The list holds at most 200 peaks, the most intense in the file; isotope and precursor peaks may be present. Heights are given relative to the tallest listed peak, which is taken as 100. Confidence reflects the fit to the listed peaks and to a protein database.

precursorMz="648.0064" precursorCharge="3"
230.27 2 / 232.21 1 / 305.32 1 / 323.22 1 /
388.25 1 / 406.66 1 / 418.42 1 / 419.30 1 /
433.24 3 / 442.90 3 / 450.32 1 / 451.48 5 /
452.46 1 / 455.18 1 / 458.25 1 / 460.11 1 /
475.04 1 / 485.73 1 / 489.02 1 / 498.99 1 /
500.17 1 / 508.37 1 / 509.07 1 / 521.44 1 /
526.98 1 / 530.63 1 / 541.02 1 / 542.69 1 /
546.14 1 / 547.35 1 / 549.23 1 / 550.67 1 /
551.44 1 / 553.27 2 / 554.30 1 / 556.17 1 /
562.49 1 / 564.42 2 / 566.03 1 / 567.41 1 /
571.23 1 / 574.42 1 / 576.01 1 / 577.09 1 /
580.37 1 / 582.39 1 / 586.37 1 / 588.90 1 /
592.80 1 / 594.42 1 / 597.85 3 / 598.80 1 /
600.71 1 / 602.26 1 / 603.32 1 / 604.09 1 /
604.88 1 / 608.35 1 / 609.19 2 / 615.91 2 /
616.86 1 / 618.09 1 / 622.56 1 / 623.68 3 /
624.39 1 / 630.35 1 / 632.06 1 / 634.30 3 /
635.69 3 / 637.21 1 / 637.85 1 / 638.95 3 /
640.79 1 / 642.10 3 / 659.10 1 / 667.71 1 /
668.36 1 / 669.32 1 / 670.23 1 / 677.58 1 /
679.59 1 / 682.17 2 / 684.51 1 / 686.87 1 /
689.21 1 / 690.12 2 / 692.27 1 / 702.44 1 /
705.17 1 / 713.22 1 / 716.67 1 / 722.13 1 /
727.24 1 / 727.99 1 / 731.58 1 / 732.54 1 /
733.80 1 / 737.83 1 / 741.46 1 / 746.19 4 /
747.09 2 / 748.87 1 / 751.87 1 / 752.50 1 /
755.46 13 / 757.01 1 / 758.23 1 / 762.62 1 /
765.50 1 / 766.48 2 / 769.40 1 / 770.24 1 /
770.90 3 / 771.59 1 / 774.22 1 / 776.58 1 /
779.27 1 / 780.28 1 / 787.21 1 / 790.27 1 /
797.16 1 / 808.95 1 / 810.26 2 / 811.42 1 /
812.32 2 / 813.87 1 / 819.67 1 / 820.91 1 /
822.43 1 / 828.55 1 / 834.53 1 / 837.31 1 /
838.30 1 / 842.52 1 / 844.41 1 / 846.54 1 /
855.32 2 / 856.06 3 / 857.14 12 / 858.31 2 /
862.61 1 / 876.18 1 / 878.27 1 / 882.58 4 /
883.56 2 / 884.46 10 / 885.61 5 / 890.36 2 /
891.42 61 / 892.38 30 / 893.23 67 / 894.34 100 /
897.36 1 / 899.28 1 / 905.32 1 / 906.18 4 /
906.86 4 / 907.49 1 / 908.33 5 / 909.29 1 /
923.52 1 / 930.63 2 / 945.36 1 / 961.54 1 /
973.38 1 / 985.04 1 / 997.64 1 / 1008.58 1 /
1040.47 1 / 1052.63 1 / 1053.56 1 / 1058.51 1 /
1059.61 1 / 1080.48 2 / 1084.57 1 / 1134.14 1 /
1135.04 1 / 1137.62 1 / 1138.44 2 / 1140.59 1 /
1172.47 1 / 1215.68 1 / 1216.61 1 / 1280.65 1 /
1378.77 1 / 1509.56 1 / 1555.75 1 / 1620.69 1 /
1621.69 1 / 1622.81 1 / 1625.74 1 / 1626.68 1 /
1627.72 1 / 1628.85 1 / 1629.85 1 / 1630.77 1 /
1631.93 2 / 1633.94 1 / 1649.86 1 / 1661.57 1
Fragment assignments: [(433.24, "b1"), (442.90, "y5(2+)"), (451.48, "y1"), (452.46, "y1 isotope"), (755.46, "y10(2+)"), (884.46, "y5"), (885.61, "y5 isotope")]
What it could be:
- (tmtpro)-QMYMSLPQGEK(tmtpro) with a sodium ion in place of a proton (+21.982 Da); the site is not settled, toss-up, 40%

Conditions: The origin of the sample is Mus musculus. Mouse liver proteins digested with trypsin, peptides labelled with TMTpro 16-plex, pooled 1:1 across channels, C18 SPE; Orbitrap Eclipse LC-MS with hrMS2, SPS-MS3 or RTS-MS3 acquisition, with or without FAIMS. Conditions of this sample: material: liver; mixed channels: liver from 8 mouse strains (129S1/SvImJ, A/J, C57BL/6J, CAST/EiJ, NOD/ShiLtJ, NZO/HlLtJ, PWK/PhJ, WSB/EiJ). Enzyme: trypsin. Spectra were acquired by CID fragmentation; the instrument was Orbitrap Eclipse. Fragment m/z values are accurate only to about 0.5.